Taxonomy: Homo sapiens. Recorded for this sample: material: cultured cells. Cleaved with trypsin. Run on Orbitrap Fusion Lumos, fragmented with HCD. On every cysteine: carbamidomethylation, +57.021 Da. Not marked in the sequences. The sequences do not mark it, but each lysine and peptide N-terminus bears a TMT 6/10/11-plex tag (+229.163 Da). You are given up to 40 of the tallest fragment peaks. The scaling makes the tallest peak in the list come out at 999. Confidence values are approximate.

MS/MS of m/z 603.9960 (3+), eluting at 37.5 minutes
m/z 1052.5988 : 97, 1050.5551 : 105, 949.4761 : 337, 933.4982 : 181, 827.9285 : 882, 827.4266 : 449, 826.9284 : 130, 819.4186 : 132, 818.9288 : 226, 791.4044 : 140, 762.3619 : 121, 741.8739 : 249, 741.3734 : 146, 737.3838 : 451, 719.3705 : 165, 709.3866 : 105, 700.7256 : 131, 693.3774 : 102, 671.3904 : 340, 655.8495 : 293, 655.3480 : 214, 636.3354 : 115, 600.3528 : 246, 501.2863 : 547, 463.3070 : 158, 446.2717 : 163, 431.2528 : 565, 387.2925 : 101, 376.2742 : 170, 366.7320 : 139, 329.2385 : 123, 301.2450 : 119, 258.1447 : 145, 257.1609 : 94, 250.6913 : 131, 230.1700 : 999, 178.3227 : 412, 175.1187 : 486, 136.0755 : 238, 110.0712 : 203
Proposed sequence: VGDVAYDEAKER
Probability correct: 0.99
Alternative assignments: nothing close
PTMs: only the fixed ones
Elemental formula: C73[13C]8H130N18[15N]2O26
Calculated monoisotopic mass: 1808.9674 Da
Precursor error: -0.7 ppm
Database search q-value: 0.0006
Organism: Homo sapiens
Specificity: one end was not made by the enzyme
Interpreted peaks:
y1 175.1187
y4^2 366.7320
y5^2 431.2528
y9^2 655.3480
y11^2 741.3734
b1 329.2385
b3 501.2863
b4 600.3528
b5 671.3904
b7 949.4761
a1 301.2450
Imm-Y 136.0755
intact tag 230.1700
y9^2+i 655.8495
y11^2+i 741.8739